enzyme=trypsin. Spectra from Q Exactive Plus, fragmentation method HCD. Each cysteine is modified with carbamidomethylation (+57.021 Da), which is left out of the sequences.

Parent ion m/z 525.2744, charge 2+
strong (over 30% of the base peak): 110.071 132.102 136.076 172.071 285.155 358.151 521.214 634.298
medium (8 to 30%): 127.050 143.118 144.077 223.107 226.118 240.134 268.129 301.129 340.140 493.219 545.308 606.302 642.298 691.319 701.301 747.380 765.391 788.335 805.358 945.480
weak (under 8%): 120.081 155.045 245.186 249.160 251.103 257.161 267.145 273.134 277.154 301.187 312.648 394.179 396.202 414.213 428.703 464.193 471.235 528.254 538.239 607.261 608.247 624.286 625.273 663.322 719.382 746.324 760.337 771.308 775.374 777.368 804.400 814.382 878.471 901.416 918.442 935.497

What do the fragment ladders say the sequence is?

The precursor ion at m/z 525.2744 carries charge 2+, so its neutral mass is 1048.534 Da.

y ladder, starting at 19.018 for water plus a proton, read from the C-terminus:
y1 132.102: +113.084 = L/I
y2 245.186: +113.084 = L/I
y4 545.308: +300.122 = possibly H + Y, or N + W (order not shown)
y6 765.391: +220.083 = possibly G + Y (order not shown)
y7 878.471: +113.080 = L/I
y8 935.497: +57.026 = G
How far from the last y ion to MH+? 114.04 = N

b ions: N-terminus first, starting mass one proton (1.007):
b2 172.071: +171.064 = possibly G + N (order not shown)
b3 285.155: +113.084 = L/I
b(n) 642.298: +357.143 = a gap, left open
b(n) 805.358: +163.060 = Y
b(n) 918.442: +113.084 = L/I
Difference between MH+ less water and the last b ion: 113.09 = L/I

The complement of y 545.308 lies 137.06 from b 642.298: H

These steps get as far as NGL[gap 220.083]HYLL, leaving the gaps open. I and L are not distinguished.

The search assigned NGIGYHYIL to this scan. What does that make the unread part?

220.083 = GY (calculated 220.085)
The whole peptide comes to 1048.534 Da, against 1048.534 measured.

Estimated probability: 0.99
Marked peaks: 110.071 imm H | 132.102 y1 | 136.076 imm Y | 144.077 a2 | 155.045 b2-NH3 | 172.071 b2 | 245.186 y2 | 249.160 internal YI-CO | 257.161 a3 | 267.145 b3-H2O | 268.129 b3-NH3 | 273.134 internal YH-CO | 277.154 internal YI | 285.155 b3 | 301.129 internal YH | 312.648 b6-H2O++ | 358.151 internal GYH | 394.179 b7-H2O++ | 414.213 internal HYI | 464.193 internal YHY | 471.235 internal IGYH | 521.214 internal GYHY | 545.308 y4 | 624.286 b6-H2O | 625.273 b6-NH3 | 642.298 b6 | 765.391 y6 | 777.368 a7 | 788.335 b7-NH3 | 805.358 b7 | 878.471 y7 | 901.416 b8-NH3 | 918.442 b8 | 935.497 y8